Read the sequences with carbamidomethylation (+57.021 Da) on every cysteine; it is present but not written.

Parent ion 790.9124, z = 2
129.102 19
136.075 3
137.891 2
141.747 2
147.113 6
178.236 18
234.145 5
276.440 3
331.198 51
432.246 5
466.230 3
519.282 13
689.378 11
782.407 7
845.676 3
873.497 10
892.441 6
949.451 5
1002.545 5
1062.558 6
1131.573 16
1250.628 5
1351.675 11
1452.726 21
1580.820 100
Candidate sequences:
* KTGYEEALGISTPSK [secure, 99%]
Molecular formula: C69H113N17O25
Theoretical neutral mass: 1579.8094 Da
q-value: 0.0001
Precursor neutral mass: 1579.810 Da
Order not fixed by the main ion series: G3-E5, A7-L8
Peaks accounted for:
y1-H2O 129.10
immonium Y 136.08
y1 147.11
y2 234.15
y3 331.20
y4 432.25
b9-H2O^2 466.23
y5 519.28
y7 689.38
precursor-NH3^2 782.41
y9 873.50
b8 892.44
b9 949.45
y10 1002.55
b10 1062.56
b12 1250.63
y13 1351.68
y14 1452.73
precursor 1580.82

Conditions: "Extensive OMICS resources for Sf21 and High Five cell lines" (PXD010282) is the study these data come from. The study covers Spodoptera frugiperda and Trichoplusia ni. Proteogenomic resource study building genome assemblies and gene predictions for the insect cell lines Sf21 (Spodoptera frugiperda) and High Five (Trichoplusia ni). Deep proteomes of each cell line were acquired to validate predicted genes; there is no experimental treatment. Conditions of this sample: strain: High Five; material: cells; extract: tryptic peptides, high pH reversed-phase prefractionated; method: MaxQuant Andromeda peak list, HCD FTMS. Digestion: trypsin. The peak lists were processed by MaxQuant, which moves fragments of known charge to their 1+ m/z.